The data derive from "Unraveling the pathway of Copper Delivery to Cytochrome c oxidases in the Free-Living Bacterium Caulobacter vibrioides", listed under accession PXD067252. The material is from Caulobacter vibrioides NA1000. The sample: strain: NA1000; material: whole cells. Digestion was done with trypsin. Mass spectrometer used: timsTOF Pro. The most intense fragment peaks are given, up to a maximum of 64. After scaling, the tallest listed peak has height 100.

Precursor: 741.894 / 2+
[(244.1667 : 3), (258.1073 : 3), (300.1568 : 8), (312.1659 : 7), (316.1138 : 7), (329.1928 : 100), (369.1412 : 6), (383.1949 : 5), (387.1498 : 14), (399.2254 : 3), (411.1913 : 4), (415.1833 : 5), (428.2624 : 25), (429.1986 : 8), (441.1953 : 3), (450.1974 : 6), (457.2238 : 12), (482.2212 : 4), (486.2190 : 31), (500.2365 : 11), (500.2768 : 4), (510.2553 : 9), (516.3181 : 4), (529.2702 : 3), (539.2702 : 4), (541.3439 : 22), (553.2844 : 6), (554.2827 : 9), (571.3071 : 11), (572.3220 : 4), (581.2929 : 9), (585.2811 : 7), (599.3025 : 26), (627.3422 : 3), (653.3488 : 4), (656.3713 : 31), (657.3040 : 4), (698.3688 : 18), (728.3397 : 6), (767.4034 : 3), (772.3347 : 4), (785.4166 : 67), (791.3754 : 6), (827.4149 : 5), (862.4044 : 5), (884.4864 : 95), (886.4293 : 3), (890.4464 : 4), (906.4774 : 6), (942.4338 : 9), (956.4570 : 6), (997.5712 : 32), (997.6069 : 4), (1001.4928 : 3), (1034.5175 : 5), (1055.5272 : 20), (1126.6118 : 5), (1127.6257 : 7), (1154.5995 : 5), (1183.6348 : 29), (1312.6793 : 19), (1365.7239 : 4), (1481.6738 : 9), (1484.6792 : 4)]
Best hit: VAEGEIVEDLVPGR [0.99]
PTMs: none
Elemental formula: C64H107N17O23
Intensity explained: 76%
Bonds covered: 10 of 13
Protein match: DNA-directed RNA polymerase subunit beta (rpoB, B8GZW7)
Location: 631-644
Taxon: Caulobacter vibrioides
Measured neutral mass: 1481.773 Da
Residues the ladder does not order: V1-A2, P12-R14
Fragment annotation:
mz,ion
329.1928,y(3)
428.2624,y(4)
541.3439,y(5)
656.3713,y(6)
785.4166,y(7)
884.4864,y(8)
997.5712,y(9)
1126.6118,y(10)
1183.6348,y(11)
1312.6793,y(12)
300.1568,b(3)
486.2190,b(5)
599.3025,b(6)
698.3688,b(7)
827.4149,b(8)
942.4338,b(9)
1055.5272,b(10)
1154.5995,b(11)
312.1659,y(3)-NH3
767.4034,y(7)-H2O
1365.7239,y(13)-H2O
581.2929,b(6)-H2O
571.3071,a(6)
258.1073,internal AEG
316.1138,internal EGE
387.1498,internal AEGE
399.2254,internal GEIV
429.1986,internal EGEI